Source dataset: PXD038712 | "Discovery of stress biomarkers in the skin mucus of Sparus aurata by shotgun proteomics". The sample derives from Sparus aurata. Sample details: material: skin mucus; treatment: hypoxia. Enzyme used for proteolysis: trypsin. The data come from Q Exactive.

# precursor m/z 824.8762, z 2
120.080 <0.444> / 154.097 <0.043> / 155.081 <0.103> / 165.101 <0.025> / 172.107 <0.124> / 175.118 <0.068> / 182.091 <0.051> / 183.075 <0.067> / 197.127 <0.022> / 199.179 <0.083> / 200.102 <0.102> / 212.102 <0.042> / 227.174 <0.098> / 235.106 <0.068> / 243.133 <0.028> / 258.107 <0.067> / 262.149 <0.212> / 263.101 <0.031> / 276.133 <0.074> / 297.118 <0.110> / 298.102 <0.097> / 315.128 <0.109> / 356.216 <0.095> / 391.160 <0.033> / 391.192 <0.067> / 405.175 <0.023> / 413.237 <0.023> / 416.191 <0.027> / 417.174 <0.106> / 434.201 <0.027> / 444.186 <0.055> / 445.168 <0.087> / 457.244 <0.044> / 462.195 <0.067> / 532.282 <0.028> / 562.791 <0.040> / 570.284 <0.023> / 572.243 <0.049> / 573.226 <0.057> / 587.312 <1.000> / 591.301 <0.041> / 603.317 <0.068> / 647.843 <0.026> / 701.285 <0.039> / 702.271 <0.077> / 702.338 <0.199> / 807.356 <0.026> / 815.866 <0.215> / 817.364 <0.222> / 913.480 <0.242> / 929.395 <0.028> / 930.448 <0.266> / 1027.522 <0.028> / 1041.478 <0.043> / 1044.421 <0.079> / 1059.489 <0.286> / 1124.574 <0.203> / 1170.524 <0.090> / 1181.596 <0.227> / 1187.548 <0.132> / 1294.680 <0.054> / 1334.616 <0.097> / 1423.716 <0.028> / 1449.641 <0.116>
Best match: QADFQELDDPVESR
Conf.: 99%
Alternatives: none
Elemental formula: C69H105N19O28
Error: +0.1 ppm
Bonds covered: 11 of 13
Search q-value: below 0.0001
Protein: Calpain-2 catalytic subunit (CAPN2, A0A671TFU1)
Location: 503-516
Organism: Sparus aurata
Peak annotations: y(1) 175.118, y(2) 262.149, y(3) 391.192, y(5) 587.312, y(6) 702.338, y(7) 817.364, y(8) 930.448, y(9) 1059.489, y(10) 1187.548, y(11) 1334.616, y(12) 1449.641, b(2) 200.102, b(3) 315.128, b(4) 462.195, y(5)-NH3 570.284, y(9)-H2O 1041.478, y(10)-NH3 1170.524, b(2)-H2O 182.091, b(2)-NH3 183.075, b(3)-H2O 297.118, b(3)-NH3 298.102, b(4)-H2O 444.186, b(4)-NH3 445.168, b(5)-H2O 572.243, b(5)-NH3 573.226, b(6)-H2O 701.285, b(6)-NH3 702.271, b(8)-H2O 929.395, b(9)-H2O 1044.421, a(2) 172.107, a(4) 434.201, precursor-H2O^2+ 815.866, internal-PV 197.127, internal-DF-CO 235.106, internal-EL 243.133, internal-QE 258.107, internal-DF 263.101, internal-FQ 276.133, internal-DFQ 391.160, internal-FQE 405.175, imm(F) 120.080
Probable co-eluting peptide: LLELGPNPNVAQQTR/2 at m/z 825.45, with b(2) 227.174, b(3) 356.216, y(4) 532.282, y(5) 603.317, y(8) 913.480, y(9) 1027.522, y(10) 1124.574, y(11) 1181.596, y(12) 1294.680, y(13) 1423.716